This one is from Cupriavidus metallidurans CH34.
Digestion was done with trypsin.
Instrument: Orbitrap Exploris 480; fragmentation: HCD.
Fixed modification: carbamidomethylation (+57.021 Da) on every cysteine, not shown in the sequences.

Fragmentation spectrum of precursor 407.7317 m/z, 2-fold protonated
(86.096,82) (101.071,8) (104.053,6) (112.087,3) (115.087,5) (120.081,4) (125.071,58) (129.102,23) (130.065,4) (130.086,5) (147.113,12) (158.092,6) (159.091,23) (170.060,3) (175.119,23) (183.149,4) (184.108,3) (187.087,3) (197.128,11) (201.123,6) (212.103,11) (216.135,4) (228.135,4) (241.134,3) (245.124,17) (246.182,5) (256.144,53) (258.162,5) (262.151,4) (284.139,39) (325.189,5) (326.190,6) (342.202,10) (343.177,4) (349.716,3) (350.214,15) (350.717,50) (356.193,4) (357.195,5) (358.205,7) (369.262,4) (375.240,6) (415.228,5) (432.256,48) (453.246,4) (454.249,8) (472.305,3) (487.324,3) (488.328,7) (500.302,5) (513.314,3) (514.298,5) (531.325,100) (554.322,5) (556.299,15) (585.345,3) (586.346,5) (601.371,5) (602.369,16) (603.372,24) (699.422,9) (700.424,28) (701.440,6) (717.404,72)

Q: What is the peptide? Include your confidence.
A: {"PWVGISR": "99%"}

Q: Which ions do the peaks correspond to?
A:
531.325 → y5
86.096 → immonium L/I
717.404 → y6
256.144 → a2
432.256 → y4
284.139 → b2
175.119 → y1
159.091 → immonium W
245.124 → y2-NH3
358.205 → y3-NH3
201.123 → int(IS)
158.092 → y1-NH3
415.228 → y4-NH3
514.298 → y5-NH3
262.151 → y2
343.177 → int(WVG)
513.314 → y5-H2O
112.087 → immonium R-NH3

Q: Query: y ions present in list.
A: y1, y2, y4, y5 and y6.